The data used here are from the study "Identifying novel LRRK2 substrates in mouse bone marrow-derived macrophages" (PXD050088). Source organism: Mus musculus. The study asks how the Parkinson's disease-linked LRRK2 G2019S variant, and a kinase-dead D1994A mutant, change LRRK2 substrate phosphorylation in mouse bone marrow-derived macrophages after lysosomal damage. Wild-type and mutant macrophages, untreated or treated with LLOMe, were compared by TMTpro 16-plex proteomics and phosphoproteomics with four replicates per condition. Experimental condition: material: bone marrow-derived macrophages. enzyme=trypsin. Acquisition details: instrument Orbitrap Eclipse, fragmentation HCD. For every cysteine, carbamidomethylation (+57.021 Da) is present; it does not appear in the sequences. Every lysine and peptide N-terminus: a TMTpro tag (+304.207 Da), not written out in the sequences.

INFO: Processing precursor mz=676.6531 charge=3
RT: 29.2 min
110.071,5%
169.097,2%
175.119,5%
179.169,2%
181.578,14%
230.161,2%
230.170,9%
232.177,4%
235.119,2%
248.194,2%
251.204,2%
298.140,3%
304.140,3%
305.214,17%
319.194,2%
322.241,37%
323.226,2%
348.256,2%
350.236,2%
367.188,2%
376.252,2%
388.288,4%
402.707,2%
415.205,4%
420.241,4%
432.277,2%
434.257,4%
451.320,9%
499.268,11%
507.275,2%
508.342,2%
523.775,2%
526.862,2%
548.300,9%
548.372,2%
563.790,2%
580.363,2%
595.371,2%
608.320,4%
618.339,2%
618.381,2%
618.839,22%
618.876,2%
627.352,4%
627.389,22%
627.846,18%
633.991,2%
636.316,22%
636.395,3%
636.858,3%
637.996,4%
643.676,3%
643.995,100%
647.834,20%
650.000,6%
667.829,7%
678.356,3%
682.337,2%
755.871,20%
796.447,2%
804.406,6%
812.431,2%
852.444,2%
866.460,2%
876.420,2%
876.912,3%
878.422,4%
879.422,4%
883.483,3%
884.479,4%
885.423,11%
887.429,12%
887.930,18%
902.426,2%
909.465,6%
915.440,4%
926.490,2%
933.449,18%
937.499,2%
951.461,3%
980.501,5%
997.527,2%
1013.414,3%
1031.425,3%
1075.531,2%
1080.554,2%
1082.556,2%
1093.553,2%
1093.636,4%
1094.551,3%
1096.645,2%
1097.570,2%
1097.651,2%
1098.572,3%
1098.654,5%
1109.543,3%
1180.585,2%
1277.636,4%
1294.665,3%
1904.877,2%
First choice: DSEPAEAGGIQRGNS[Phospho]R (0.99)
Monoisotopic mass: 2026.9394 Da; Intensity explained: 40%; Bonds covered: 6 of 15; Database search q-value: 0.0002; Source protein: Sorting nexin-9 (Snx9, Q91VH2); Location: 180-195; Precursor neutral mass: 2026.937 Da; Stretches of unproven order: P4-A5, A7-S15
Fragment assignments:
mz,ion
175.119,y1
298.140,int. EPA
305.214,tag ion
415.205,y4-H3PO4
420.241,b1
499.268,y10-H3PO4++
507.275,b2
563.790,y11-H3PO4++
608.320,a3
636.316,b3
643.995,precursor-H3PO4+++
647.834,y13-H3PO4++
755.871,y15-H3PO4++
804.406,b5
915.440,b6-H2O
926.490,y9-H3PO4
933.449,b6
997.527,y10-H3PO4
1294.665,y13-H3PO4